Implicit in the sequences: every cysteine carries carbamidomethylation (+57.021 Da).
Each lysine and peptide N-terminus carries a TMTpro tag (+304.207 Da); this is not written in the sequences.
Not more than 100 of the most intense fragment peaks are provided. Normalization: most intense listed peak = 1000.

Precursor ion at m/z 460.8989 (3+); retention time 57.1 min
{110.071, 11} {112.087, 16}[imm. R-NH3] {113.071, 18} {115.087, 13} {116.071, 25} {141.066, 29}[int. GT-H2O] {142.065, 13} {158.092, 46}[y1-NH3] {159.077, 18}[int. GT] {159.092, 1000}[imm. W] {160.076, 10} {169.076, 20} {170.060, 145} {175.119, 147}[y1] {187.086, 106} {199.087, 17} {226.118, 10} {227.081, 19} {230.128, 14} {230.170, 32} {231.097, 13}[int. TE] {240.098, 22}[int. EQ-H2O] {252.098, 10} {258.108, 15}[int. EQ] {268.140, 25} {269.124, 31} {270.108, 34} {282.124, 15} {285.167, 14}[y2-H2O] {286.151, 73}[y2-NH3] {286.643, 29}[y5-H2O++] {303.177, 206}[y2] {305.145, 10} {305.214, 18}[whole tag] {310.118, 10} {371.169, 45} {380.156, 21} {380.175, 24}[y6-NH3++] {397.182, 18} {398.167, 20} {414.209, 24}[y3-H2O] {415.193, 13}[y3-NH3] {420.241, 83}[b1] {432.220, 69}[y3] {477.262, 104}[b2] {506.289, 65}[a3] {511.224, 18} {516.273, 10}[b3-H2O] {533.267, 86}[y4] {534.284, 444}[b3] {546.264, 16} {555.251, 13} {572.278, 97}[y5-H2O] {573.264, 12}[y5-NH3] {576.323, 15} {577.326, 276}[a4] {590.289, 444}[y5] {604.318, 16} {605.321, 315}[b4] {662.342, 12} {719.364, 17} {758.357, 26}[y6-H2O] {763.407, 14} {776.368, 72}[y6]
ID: DGGAWGTEQR
Confidence: 0.99
Modifications: only the fixed ones; Chemical formula: C52[13C]7H90N16[15N]2O20; Precursor mass error: -0.4 ppm; Intensity explained: 82%; Bonds covered: 9 of 9; Observed mass: 1379.675 Da; Order not fixed by the main ion series: none

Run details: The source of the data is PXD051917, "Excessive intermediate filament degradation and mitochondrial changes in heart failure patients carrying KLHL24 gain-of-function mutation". Sample species: Homo sapiens. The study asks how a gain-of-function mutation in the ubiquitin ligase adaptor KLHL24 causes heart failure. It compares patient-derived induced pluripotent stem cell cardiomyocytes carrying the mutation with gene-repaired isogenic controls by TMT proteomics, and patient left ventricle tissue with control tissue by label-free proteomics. The protein sample was treated with trypsin for digestion. The peptide ions were fragmented by HCD; the mass spectrometer was Orbitrap Exploris 480.